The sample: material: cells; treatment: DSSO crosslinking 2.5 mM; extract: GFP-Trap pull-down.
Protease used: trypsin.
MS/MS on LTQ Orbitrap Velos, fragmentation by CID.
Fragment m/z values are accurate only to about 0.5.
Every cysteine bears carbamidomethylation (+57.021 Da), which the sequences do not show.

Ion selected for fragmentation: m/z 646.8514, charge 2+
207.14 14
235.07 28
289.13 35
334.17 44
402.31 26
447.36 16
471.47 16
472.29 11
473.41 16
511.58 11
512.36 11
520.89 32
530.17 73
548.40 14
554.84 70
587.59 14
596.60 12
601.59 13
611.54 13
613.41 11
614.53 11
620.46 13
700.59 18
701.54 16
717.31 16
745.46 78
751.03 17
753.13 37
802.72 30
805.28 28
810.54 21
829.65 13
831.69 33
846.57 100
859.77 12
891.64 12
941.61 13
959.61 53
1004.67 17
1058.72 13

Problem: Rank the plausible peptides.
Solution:
#1 SFVLTTNGAIGGR	confident, 99%

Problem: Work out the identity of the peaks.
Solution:
| m/z | ion |
|---|---|
| 289.13 | y3 |
| 402.31 | y4 |
| 473.41 | y5 |
| 745.46 | y8 |
| 846.57 | y9 |
| 959.61 | y10 |
| 1058.72 | y11 |
| 235.07 | b2 |
| 334.17 | b3 |
| 447.36 | b4 |
| 548.40 | b5 |
| 891.64 | b9 |
| 1004.67 | b10 |
| 941.61 | y10-H2O |
| 207.14 | a2 |
| 530.17 | y6 or y11++ |

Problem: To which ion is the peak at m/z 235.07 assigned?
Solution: The signal at m/z 235.07 is annotated b2: the first 2 residues (SF), charge 1+.

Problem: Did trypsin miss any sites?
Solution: It has none.

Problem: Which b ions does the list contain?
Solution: b2, b3, b4, b5, b9 and b10.